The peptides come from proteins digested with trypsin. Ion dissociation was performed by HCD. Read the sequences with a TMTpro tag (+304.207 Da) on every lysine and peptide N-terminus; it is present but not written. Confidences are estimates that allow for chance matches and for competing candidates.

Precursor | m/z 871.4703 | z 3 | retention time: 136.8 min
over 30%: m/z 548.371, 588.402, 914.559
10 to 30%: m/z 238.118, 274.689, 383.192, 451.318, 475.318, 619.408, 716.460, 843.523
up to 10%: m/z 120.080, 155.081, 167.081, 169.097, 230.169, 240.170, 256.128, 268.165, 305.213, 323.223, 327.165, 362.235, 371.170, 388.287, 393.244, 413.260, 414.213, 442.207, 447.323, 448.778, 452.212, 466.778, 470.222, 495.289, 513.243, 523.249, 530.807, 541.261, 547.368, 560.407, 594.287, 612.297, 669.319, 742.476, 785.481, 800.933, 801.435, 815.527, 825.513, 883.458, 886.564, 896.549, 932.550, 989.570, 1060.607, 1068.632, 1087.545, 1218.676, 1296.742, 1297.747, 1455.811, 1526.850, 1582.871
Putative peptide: GLLPGTAPGLDSAAGFS(+79.97)PAPK [confident, 99%]
Modifications: phosphorylation on S17
Molecular formula: C103[13C]14H189N24[15N]4O36P
Calculated mass: 2611.3908 Da
Precursor mass error: -0.7 ppm
Cleavages seen: 15 of 20
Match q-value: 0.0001
Peak identities:
m/z 451.318: y(1)
m/z 548.371: y(2)
m/z 274.689: y(2)^2
m/z 619.408: y(3)
m/z 716.460: y(4)
m/z 883.458: y(5)
m/z 1087.545: y(7)
m/z 362.235: b(1)
m/z 475.318: b(2)
m/z 588.402: b(3)
m/z 742.476: b(5)
m/z 843.523: b(6)
m/z 914.559: b(7)
m/z 1068.632: b(9)
m/z 1296.742: b(11)
m/z 1582.871: b(15)
m/z 785.481: y(5)-H3PO4
m/z 393.244: y(5)-H3PO4^2
m/z 932.550: y(6)-H3PO4
m/z 466.778: y(6)-H3PO4^2
m/z 989.570: y(7)-H3PO4
m/z 495.289: y(7)-H3PO4^2
m/z 1060.607: y(8)-H3PO4
m/z 530.807: y(8)-H3PO4^2
m/z 1218.676: y(10)-H3PO4
m/z 800.933: y(14)-H3PO4^2
m/z 825.513: b(6)-H2O
m/z 896.549: b(7)-H2O
m/z 447.323: a(2)
m/z 560.407: a(3)
m/z 815.527: a(6)
m/z 886.564: a(7)
m/z 155.081: int PG
m/z 169.097: int AP
m/z 238.118: int PGT-H2O
m/z 256.128: int PGT
m/z 268.165: int LPG
m/z 327.165: int PGTA
m/z 383.192: int PGLD
m/z 470.222: int PGLDS
m/z 541.261: int PGLDSA
m/z 120.080: imm. F
m/z 305.213: cleaved tag
m/z 801.435: y(14)-H3PO4^2 M+1